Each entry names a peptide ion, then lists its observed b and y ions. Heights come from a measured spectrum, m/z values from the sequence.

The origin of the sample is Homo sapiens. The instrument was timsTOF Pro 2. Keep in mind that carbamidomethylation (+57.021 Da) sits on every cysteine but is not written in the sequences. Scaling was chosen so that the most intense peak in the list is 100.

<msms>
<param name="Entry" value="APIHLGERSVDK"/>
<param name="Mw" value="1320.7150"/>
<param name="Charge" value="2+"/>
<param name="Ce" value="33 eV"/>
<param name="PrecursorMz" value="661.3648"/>
<mz>419.240 532.324 589.346 718.388 733.384 790.405 903.489 1175.617</mz>
<relInt>7 14 11 6 23 100 45 9</relInt>
<ion>"b4" "b5" "b6" "b7" "y6" "y7" "y8" "b11"</ion>
</msms>

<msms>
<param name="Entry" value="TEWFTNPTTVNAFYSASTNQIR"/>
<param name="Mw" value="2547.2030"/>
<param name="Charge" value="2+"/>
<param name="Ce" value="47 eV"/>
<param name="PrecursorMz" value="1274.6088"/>
<mz>416.262 530.305 665.293 718.384 779.336 789.421 876.389 876.453 977.436 1039.517 1078.484 1177.552 1186.585 1371.665 1509.701 1571.781</mz>
<relInt>90 48 68 100 69 57 46 64 69 68 26 79 26 43 28 24</relInt>
<ion>"y3" "y4" "b5" "y6" "b6" "y7" "b7" "y8" "b8" "y9" "b9" "b10" "y10" "y12" "b13" "y14"</ion>
</msms>

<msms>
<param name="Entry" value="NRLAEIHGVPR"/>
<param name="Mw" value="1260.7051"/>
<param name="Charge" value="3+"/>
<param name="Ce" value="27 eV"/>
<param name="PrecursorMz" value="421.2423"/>
<mz>271.151 272.172 283.164 339.706 371.240 384.235 404.227 417.733 428.262 446.243 455.272 495.778 496.288 565.320 574.338 584.315 678.405 697.399 807.447 878.484 891.480 990.548</mz>
<relInt>13 7 50 18 10 14 4 9 100 14 33 10 18 25 5 97 19 30 10 12 5 9</relInt>
<ion>"b2" "y2" "y5++" "y6++" "y3" "b3" "y7++" "b7++" "y4" "b8++" "b4" "b9++" "y9++" "y5" "y10++" "b5" "y6" "b6" "y7" "y8" "b8" "b9"</ion>
</msms>

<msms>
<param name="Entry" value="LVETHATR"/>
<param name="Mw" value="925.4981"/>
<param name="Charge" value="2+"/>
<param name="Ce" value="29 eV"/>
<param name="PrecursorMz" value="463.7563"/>
<mz>213.160 276.167 347.204 443.250 484.263 580.309 585.310 714.353 752.394 813.421</mz>
<relInt>16 18 21 16 39 12 43 100 12 40</relInt>
<ion>"b2" "y2" "y3" "b4" "y4" "b5" "y5" "y6" "b7" "y7"</ion>
</msms>

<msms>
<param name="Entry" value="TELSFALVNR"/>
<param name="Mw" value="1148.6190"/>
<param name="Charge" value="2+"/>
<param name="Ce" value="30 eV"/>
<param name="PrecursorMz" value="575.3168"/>
<mz>231.098 289.162 344.182 388.230 431.214 501.314 572.352 578.282 649.319 719.420 762.403 806.452 919.536 1048.579</mz>
<relInt>44 21 24 43 31 86 46 24 23 63 23 100 90 10</relInt>
<ion>"b2" "y2" "b3" "y3" "b4" "y4" "y5" "b5" "b6" "y6" "b7" "y7" "y8" "y9"</ion>
</msms>

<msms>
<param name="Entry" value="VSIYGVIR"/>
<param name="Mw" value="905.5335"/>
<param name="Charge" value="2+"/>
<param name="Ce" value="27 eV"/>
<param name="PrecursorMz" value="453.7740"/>
<mz>300.192 387.271 444.293 520.277 607.356 720.440 807.472</mz>
<relInt>6 2 19 5 100 29 46</relInt>
<ion>"b3" "y3" "y4" "b5" "y5" "y6" "y7"</ion>
</msms>

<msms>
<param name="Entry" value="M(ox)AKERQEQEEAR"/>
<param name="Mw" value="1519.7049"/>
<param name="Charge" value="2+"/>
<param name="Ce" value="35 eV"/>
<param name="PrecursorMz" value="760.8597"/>
<mz>347.175 632.300 632.318 760.377 761.342 889.401 889.420 1174.545 1302.640</mz>
<relInt>51 54 100 95 59 78 84 62 70</relInt>
<ion>"b3" "y5" "b5" "b6" "y6" "y7" "b7" "y9" "y10"</ion>
</msms>

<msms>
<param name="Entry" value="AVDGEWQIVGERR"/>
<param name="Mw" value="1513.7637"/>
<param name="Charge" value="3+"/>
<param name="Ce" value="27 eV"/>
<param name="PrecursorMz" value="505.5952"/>
<mz>286.140 429.251 460.263 472.204 517.284 522.291 586.812 615.323 616.353 658.283 672.836 722.371 729.437 857.495</mz>
<relInt>40 20 20 22 24 21 34 100 8 16 78 26 30 21</relInt>
<ion>"b3" "y7++" "y3" "b5" "y4" "y8++" "y9++" "y10++" "y5" "b6" "y11++" "y12++" "y6" "y7"</ion>
</msms>

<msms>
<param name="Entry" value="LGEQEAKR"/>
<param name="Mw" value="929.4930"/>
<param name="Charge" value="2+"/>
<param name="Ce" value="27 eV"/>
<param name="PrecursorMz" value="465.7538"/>
<mz>374.251 428.214 503.294 628.294 631.352 760.395 817.416</mz>
<relInt>30 31 36 26 100 51 42</relInt>
<ion>"y3" "b4" "y4" "b6" "y5" "y6" "y7"</ion>
</msms>

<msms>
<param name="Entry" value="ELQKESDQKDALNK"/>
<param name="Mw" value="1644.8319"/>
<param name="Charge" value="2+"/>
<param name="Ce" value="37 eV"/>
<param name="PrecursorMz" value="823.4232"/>
<mz>374.240 445.277 560.304 628.330 816.457 830.389 1018.516 1086.543 1147.559 1201.570 1275.654</mz>
<relInt>100 32 38 63 25 59 52 12 71 51 45</relInt>
<ion>"y3" "y4" "y5" "b5" "y7" "b7" "y9" "b9" "y10" "b10" "y11"</ion>
</msms>